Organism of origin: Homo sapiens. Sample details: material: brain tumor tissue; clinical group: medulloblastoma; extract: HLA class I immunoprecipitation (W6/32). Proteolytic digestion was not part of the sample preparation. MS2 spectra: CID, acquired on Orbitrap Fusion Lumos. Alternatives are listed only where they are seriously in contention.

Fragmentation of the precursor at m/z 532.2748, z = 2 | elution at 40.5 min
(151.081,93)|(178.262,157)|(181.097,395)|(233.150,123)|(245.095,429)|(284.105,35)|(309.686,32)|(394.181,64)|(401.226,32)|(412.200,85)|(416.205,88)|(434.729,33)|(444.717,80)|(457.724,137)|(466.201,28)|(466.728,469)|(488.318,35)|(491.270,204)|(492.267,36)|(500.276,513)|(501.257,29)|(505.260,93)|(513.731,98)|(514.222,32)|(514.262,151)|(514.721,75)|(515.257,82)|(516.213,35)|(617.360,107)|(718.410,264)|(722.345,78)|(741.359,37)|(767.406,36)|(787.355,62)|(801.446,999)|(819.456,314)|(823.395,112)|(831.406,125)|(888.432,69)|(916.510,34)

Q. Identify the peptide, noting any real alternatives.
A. M(+15.99)PTTERVTL
Est. probability: 99%
Close rivals: n/a

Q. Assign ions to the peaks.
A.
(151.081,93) unassigned|(178.262,157) unassigned|(181.097,395) b(2)-CH4SO|(233.150,123) y(2)|(245.095,429) b(2)|(284.105,35) unassigned|(309.686,32) unassigned|(394.181,64) unassigned|(401.226,32) y(7)-H2O++|(412.200,85) unassigned|(416.205,88) b(7)++|(434.729,33) unassigned|(444.717,80) unassigned|(457.724,137) b(8)-H2O++|(466.201,28) unassigned|(466.728,469) b(8)++|(488.318,35) y(4)|(491.270,204) unassigned|(492.267,36) unassigned|(500.276,513) parent-CH4SO++|(501.257,29) unassigned|(505.260,93) unassigned|(513.731,98) unassigned|(514.222,32) unassigned|(514.262,151) unassigned|(514.721,75) unassigned|(515.257,82) unassigned|(516.213,35) unassigned|(617.360,107) y(5)|(718.410,264) y(6)|(722.345,78) unassigned|(741.359,37) unassigned|(767.406,36) b(7)-CH4SO|(787.355,62) unassigned|(801.446,999) y(7)-H2O|(819.456,314) y(7)|(823.395,112) unassigned|(831.406,125) b(7)|(888.432,69) unassigned|(916.510,34) y(8)

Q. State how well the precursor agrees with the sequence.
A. m/z calculated: 532.2762. Resulting error: -2.7 ppm.

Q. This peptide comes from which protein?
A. Caspase-1 (CASP1, P29466), residues 386 to 394.